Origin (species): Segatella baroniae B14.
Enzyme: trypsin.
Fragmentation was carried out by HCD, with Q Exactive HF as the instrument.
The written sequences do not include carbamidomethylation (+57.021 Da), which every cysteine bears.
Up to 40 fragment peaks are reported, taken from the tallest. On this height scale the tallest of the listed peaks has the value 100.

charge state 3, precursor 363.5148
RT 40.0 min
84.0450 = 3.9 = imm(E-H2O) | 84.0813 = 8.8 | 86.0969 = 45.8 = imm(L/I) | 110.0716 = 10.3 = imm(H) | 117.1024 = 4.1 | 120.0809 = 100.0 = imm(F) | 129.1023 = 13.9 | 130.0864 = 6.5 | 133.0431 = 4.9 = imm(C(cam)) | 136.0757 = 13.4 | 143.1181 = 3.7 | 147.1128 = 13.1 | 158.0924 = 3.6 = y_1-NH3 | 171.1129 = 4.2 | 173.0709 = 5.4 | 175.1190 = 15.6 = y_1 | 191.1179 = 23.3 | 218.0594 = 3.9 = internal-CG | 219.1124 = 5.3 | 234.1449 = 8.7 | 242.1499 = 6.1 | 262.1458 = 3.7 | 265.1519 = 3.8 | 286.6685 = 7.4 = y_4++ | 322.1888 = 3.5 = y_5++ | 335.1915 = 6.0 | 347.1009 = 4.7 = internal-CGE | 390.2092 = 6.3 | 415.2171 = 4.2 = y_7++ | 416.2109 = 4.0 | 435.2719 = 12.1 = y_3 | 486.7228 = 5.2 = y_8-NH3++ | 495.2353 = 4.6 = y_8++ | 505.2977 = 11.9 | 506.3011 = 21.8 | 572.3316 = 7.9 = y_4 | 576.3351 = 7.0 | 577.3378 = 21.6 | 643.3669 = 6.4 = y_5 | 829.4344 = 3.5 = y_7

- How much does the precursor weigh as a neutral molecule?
  The value is 1087.523 Da, the product of (m/z − 1.00728) and 3.

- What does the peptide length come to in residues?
  It has 9 residues.

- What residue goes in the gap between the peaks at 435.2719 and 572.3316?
  The gap amounts to 137.0597; the matching residue is histidine (H) at residue mass 137.0589.

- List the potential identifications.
  VCGEAHFLR - near certain, 99%